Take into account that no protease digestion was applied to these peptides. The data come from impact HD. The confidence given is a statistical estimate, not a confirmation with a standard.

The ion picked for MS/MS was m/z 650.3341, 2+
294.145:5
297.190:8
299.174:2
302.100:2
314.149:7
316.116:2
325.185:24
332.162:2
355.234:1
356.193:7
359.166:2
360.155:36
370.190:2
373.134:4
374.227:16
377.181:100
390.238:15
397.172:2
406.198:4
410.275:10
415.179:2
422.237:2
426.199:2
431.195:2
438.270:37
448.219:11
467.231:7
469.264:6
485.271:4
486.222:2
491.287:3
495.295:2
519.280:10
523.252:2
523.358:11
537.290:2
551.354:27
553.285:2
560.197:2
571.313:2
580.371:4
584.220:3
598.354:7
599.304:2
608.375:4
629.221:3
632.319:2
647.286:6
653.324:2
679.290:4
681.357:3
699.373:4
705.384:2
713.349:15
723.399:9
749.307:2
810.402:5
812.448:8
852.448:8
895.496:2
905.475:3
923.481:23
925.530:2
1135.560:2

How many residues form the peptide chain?
The peptide is 13 residues long.

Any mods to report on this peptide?
None.

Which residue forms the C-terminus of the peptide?
F, that is, phenylalanine.

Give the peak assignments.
[(377.181, "y3"), (448.219, "y4"), (749.307, "y7"), (325.185, "b4"), (438.270, "b5"), (551.354, "b6"), (608.375, "b7"), (723.399, "b8"), (852.448, "b9"), (923.481, "b10"), (360.155, "y3-NH3"), (431.195, "y4-NH3"), (905.475, "b10-H2O"), (297.190, "a4"), (410.275, "a5"), (523.358, "a6"), (302.100, "GDE internal"), (316.116, "DEA internal"), (373.134, "GDEA internal"), (415.179, "LGDE internal")]

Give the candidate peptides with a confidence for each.
PGGLLLGDEAPNF (prob. 0.99)

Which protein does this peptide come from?
Peroxiredoxin-6 (Cadr_000024370, A0A5N4CNM0), residues 2 to 14.

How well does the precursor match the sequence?
The expected m/z is 650.3326, making the error +2.3 ppm.

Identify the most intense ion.
Identity of m/z 377.181: y3 - the last 3 residues (PNF), charge 1+.